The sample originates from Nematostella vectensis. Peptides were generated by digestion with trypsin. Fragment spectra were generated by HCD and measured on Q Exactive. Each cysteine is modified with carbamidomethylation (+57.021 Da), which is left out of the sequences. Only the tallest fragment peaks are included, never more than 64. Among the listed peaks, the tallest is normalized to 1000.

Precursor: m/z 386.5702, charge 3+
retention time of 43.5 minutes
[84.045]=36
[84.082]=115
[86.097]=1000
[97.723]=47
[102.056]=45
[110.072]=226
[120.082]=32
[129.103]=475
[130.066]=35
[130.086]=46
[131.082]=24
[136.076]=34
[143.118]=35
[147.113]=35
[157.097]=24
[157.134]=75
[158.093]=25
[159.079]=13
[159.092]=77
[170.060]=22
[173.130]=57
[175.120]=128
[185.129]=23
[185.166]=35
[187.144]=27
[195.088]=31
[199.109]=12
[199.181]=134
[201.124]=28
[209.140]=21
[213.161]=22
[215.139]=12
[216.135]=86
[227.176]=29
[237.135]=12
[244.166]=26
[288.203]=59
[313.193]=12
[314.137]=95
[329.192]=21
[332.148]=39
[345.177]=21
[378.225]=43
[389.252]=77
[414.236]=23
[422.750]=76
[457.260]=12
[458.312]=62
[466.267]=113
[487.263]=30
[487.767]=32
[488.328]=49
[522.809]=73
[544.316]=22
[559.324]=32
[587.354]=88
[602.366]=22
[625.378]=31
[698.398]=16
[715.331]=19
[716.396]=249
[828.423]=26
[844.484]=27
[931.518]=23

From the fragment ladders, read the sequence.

In neutral form, the 3+ precursor at m/z 386.5702 has a mass of 1156.689 Da.

The y-ion series, read from the C-terminus, with a start of 19.018 (water plus a proton):
y1 175.120: +156.102 = R
y2 288.203: +113.083 = L/I
y4 458.312: +170.109 = a gap, perhaps A + V, or G + L/I
y5 587.354: +129.042 = E
y6 716.396: +129.042 = E
y7 844.484: +128.088 = K
y8 931.518: +87.034 = S
Step from the final y ion to the whole peptide (MH+): 226.18 = a mass that would fit L/I + L/I

Together the steps give [gap 226.18]SKEE[gap 170.109]LR, with each open stretch written as its mass. L = Leu or Ile.

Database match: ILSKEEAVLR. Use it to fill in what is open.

- IL: calculated 226.168, observed 226.18
- AV: calculated 170.106, observed 170.109
Peptide mass: 1156.682 Da (calculated).

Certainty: confident, 99%
Annotation: 84.045 [immonium E-H2O] | 84.082 [immonium K-NH3] | 86.097 [immonium L/I] | 102.056 [immonium E] | 158.093 [y1-NH3] | 173.130 [int. LS-CO] | 175.120 [y1] | 185.166 [int. VL-CO] | 199.181 [a2] | 201.124 [int. LS] | 213.161 [int. VL] | 216.135 [int. SK] | 227.176 [b2] | 288.203 [y2] | 345.177 [int. SKE] | 414.236 [y7-NH3(2+)] | 422.750 [y7(2+)] | 457.260 [y8-H2O(2+)] | 458.312 [y4] | 466.267 [y8(2+)] | 522.809 [y9(2+)] | 587.354 [y5] | 716.396 [y6] | 844.484 [y7] | 931.518 [y8]